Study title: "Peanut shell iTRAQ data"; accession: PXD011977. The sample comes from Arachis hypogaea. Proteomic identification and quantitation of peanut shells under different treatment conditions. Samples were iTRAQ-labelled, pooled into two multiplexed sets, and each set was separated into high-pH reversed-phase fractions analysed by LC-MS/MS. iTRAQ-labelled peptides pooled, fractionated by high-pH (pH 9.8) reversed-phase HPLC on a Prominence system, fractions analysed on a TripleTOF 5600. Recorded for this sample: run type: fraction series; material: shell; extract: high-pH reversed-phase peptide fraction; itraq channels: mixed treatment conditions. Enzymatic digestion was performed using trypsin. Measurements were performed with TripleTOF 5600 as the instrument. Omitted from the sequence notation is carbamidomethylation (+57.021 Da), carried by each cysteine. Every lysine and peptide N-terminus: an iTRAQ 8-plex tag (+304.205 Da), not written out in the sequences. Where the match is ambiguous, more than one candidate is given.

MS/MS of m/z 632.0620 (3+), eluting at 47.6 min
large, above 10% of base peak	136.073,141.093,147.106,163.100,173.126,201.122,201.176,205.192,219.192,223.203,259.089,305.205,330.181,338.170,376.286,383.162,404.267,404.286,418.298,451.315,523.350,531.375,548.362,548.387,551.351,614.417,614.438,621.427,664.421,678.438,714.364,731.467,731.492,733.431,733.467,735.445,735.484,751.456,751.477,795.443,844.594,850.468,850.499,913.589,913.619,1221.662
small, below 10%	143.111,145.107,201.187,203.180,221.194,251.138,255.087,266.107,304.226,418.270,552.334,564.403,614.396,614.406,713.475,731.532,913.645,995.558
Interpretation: LLTVLSIDGGGIK
Confidence: very strong, 99%
Mods: only the fixed ones | Calculated monoisotopic mass: 1893.1760 Da | Error: -6.3 ppm | Share of listed intensity explained: 30% | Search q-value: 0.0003
Matched peaks: 451.315 is y1 | 564.403 is y2 | 621.427 is y3 | 678.438 is y4 | 850.499 is y6 | 418.298 is b1 | 531.375 is b2 | 731.492 is b4 | 844.594 is b5 | 614.417 is b3-H2O | 713.475 is b4-H2O | 913.589 is b6-H2O